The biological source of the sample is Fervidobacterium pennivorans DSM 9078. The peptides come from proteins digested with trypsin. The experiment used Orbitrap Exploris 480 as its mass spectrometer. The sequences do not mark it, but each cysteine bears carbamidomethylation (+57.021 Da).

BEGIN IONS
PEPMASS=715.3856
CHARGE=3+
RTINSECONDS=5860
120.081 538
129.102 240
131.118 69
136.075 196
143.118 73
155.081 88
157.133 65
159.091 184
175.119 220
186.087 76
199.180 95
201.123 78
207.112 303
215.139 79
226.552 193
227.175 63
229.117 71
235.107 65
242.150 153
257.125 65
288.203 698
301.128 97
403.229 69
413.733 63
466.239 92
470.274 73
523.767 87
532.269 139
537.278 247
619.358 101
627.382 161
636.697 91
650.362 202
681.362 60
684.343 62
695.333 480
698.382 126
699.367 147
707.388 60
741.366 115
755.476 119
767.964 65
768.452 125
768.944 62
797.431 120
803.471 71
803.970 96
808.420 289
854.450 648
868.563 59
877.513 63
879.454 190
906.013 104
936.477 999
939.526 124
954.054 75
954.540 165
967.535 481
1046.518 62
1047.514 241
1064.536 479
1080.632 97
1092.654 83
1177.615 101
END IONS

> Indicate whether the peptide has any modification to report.
No modifications to list.

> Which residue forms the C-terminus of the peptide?
Arginine (R).

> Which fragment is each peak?
120.081 (immonium F), 136.075 (immonium Y), 175.119 (y1), 186.087 (internal-QG), 199.180 (internal-II-CO), 201.123 (b2), 227.175 (internal-II), 229.117 (internal-DL), 242.150 (internal-IQ), 257.125 (internal-QGA), 288.203 (y2), 403.229 (y3), 466.239 (b4), 523.767 (y9-H2O++), 532.269 (y4), 537.278 (b5), 650.362 (b6), 695.333 (y5), 797.431 (b7), 808.420 (y6), 854.450 (b8), 879.454 (y7), 936.477 (y8), 967.535 (b9), 1046.518 (y9-H2O), 1047.514 (y9-NH3), 1064.536 (y9), 1177.615 (y10)

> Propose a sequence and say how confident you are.
ISHQAIFGIIQGAIYEDLR, 0.99

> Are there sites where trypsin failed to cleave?
No missed cleavages.